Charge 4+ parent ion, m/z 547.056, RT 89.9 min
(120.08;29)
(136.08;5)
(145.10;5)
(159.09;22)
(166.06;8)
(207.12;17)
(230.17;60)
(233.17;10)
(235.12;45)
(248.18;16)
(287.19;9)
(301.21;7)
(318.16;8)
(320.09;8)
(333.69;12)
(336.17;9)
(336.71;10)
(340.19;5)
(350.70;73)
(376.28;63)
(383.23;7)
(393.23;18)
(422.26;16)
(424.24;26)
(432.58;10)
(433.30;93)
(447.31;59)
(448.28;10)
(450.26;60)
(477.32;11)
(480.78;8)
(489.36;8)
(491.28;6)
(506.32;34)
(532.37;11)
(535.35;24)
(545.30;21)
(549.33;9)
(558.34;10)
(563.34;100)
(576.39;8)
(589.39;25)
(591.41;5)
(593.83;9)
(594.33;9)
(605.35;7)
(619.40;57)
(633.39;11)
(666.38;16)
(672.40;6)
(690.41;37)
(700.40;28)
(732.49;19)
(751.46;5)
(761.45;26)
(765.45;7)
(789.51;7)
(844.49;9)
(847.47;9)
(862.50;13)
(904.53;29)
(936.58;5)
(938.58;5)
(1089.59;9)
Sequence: (tmt)-GYLHFLEPHTAGWAK(tmt)
Probability: 99%
Alternatives: none in contention
Mods: a TMT 6/10/11-plex tag on the N-terminus and a TMT 6/10/11-plex tag on K15; Calculated monoisotopic mass: 2184.1886 Da; Bond coverage: 14 of 14; Precursor neutral mass: 2184.195 Da; Residues whose order the peaks leave open: none
Annotation: [(563.34, "b3"), (350.70, "b4(2+)"), (376.28, "y1"), (230.17, "whole tag"), (450.26, "b2"), (447.31, "y2"), (235.12, "int(PH)"), (690.41, "y4"), (120.08, "immonium F"), (700.40, "b4"), (761.45, "y5"), (424.24, "b5(2+)"), (535.35, "a3"), (159.09, "immonium W"), (545.30, "b7(2+)"), (207.12, "int(PH-28)"), (422.26, "a2"), (862.50, "y6"), (633.39, "y3"), (287.19, "b1"), (594.33, "b8(2+) M+1"), (593.83, "b8(2+)"), (847.47, "b5"), (336.17, "int(PHT)"), (844.49, "y6-18"), (1089.59, "b7"), (480.78, "b6(2+)"), (318.16, "int(PHT-18)"), (491.28, "y7-18(2+)"), (672.40, "y4-18"), (136.08, "immonium Y"), (340.19, "int(LEP)")]
Likely also present: (tmt)-YIIIGDM(ox)GVGK(tmt)/3 at m/z 547.32, with y2 433.30, b2 506.32, y3 532.37, y4 589.39, b3 619.40, b4 732.49, b5 789.51, b6 904.53

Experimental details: Species sampled: Mus musculus. Sample conditions: material: spinal cord, Triton X-100 insoluble fraction; extract: 0.5% Triton X-100 insoluble fraction. Digest: trypsin. The experiment used Orbitrap Fusion Lumos as its mass spectrometer.